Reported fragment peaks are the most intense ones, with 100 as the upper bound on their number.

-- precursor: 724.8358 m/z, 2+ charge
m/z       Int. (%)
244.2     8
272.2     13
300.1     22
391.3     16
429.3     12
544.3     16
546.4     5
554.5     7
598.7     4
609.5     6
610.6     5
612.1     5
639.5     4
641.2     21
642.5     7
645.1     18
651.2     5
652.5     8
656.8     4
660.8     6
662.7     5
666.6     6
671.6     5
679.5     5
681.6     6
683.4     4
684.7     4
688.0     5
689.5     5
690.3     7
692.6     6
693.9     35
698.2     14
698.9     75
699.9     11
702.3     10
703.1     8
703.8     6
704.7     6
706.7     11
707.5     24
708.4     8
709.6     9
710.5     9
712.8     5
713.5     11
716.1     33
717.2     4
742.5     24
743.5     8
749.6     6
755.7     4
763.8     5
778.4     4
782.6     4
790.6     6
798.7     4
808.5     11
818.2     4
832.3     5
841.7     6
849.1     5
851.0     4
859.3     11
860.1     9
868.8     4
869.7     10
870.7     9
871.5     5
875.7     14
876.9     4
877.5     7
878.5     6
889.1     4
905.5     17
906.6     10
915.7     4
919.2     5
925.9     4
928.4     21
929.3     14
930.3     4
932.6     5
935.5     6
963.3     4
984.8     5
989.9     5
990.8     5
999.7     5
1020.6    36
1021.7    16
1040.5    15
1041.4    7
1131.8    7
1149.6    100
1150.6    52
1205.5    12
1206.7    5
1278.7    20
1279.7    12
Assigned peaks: 244.2 -> y2 +PK, 391.3 -> y3 +F, 742.5 -> y6 +TSY, 905.5 -> y7 +Y, 1020.6 -> y8 +D, 1149.6 -> y9 +E, 1278.7 -> y10 +E, 300.1 -> b2 +[Carbamidomethyl]-IE, 429.3 -> b3 +E, 544.3 -> b4 +D, 707.5 -> b5 +Y, 808.5 -> b6 +T, 1205.5 -> b9 +SYF, 1040.5 -> b8-H2O, 272.2 -> a2, 716.1 -> prec-H2O++, 708.4 -> b5 isotope, 743.5 -> y6 isotope, 906.6 -> y7 isotope, 1021.7 -> y8 isotope, 1041.4 -> b8-H2O isotope, 1150.6 -> y9 isotope, 1279.7 -> y10 isotope
Shortlist: {"[Carbamidomethyl]-IEEDYTSYFPK": 0.80}
Precursor neutral mass: 1447.657 Da

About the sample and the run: Species: Staphylococcus aureus subsp. aureus str. Newman. Conditions of this sample: strain: Newman; material: cells; medium: chemically defined medium without methionine; treatment: methionine addition after methionine deprivation; dose: 10 mM methionine; time: 60 min after methionine addition; method: Orbitrap Elite, label-free. The proteins had been digested by trypsin. Which fragmentation method? CID. Expect fragment mass errors of up to 0.5 m/z.